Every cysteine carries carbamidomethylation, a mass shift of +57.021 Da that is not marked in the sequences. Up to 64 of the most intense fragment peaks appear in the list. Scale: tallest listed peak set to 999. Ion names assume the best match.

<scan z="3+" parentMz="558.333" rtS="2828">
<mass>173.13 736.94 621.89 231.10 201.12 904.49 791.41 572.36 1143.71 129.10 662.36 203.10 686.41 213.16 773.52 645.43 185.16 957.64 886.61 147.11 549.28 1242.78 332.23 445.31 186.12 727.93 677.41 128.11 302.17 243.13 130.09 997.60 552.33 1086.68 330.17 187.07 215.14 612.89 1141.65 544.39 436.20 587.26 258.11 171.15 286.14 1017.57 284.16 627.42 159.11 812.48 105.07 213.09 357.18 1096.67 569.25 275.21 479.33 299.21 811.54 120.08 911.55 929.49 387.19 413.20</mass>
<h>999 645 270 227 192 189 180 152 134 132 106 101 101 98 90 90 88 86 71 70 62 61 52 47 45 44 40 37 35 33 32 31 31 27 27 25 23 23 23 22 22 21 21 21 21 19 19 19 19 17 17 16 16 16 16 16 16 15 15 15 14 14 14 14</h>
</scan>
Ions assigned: y1-18 (129.10), y1-17 (130.09), y1 (147.11), a2 (173.13), int. GK (186.12), int. GE (187.07), b2 (201.12), int. TE-28 (203.10), int. TE-18 (213.09), int. IT (215.14), int. TE (231.10), int. GEA (258.11), y2 (275.21), b3-18 (284.16), int. EVG (286.14), int. LGK (299.21), b3 (302.17), int. TEV (330.17), y3 (332.23), int. VGEA (357.18), int. TEVG (387.19), b4-18 (413.20), y4 (445.31), y9^2 (479.33), y5 (544.39), parent-18^3 (552.33), y11^2 (572.36), y12-18^2 (612.89), y12^2 (621.89), y6-18 (627.42), y6 (645.43), y13-18^2 (677.41), y13^2 (686.41), y14-18^2 (727.93), y14^2 (736.94), y7 (773.52), y8 (886.61), y9 (957.64), y10 (1086.68), y11 (1143.71), y12 (1242.78)
Plausible peptides:
* SITEVGEALKTVLGKK: high
Modified residues: none
Elemental formula: C74H133N19O24
Theoretical neutral mass: 1671.9771 Da
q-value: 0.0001
Source protein: Dystrophin (DMD, P11532)
Residues: 1630-1645
Organism: Homo sapiens
Measured neutral mass: 1671.977 Da
Further peaks fit a co-eluting peptide: VLIEILCTR (2+, m/z 558.83): b2 (213.16), y3 (436.20), y4 (549.28), y5 (662.36), y6 (791.41), y7 (904.49), y8 (1017.57)

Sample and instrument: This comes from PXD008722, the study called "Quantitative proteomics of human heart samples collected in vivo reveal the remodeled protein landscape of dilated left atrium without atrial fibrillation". The sample analysed here came from Homo sapiens. Recorded for this sample: material: right atrium biopsy; clinical group: mitral valve regurgitation; fraction: 6. Protease used: trypsin. Fragmentation was carried out by HCD, with Q Exactive as the instrument.